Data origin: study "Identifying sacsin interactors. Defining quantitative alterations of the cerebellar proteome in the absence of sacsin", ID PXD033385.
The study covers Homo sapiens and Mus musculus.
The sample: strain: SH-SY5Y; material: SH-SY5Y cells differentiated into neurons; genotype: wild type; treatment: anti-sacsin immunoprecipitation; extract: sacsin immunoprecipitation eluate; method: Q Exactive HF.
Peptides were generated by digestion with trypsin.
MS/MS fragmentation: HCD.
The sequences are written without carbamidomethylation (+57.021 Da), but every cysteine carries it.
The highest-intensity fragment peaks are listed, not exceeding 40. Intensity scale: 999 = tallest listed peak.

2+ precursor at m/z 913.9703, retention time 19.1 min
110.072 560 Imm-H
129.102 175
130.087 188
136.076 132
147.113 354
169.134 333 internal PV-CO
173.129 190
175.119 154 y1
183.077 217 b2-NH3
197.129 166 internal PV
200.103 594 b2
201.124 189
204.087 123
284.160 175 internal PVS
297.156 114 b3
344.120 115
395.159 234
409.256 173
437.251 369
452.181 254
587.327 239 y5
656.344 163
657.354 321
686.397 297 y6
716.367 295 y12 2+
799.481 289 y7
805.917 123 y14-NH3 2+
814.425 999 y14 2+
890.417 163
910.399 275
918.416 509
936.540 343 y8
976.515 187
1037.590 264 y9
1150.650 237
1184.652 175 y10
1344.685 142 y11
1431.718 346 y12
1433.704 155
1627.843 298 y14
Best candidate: AQPVSCFTHLVQANVR (0.99)
Modified residues: only the fixed ones
Precursor mass error: +0.2 ppm
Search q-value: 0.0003
Neutral mass: 1825.926 Da
Residues whose order the peaks leave open: A1-Q2, Q12-V15